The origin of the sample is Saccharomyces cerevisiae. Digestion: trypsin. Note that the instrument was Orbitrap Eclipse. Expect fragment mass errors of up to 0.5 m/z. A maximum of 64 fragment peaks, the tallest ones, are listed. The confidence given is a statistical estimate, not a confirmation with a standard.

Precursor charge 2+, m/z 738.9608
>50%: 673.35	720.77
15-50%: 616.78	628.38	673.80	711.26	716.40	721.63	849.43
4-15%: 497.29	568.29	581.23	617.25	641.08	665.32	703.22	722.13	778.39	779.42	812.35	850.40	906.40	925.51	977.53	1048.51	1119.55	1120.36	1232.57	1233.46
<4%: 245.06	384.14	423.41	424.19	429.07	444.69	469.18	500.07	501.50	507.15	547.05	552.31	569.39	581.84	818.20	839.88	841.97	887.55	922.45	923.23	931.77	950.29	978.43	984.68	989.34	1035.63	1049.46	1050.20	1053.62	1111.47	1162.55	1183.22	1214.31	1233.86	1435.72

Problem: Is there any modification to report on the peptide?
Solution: None to report.

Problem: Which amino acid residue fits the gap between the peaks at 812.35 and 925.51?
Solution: Delta = 113.16; match: leucine or isoleucine (L/I) (residue mass 113.08).

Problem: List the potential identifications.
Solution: ALPAAGALLAGAAALLL
Est. probability: 99%

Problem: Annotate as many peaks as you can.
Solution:
245.06: y2+
628.38: y7+
812.35: y9+
925.51: y10+
424.19: b5+
552.31: b7+
665.32: b8+
778.39: b9+
849.43: b10+
906.40: b11+
977.53: b12+
1048.51: b13+
1119.55: b14+
1232.57: b15+
850.40: b10+ 13C
978.43: b12+ 13C
1049.46: b13+ 13C
1120.36: b14+ 13C
1233.46: b15+ 13C

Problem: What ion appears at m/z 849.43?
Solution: For m/z 849.43, the assignment is b10+: the first 10 residues (ALPAAGALLA), charge 1+.

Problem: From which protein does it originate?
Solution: Covalently-linked cell wall protein 12 (CCW12, Q12127), residues 117 to 133 (not unique: other genes encoding it, 1).

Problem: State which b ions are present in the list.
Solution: b5, b7, b8, b9, b10, b11, b12, b13, b14 and b15.

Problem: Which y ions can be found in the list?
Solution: y2, y7, y9 and y10.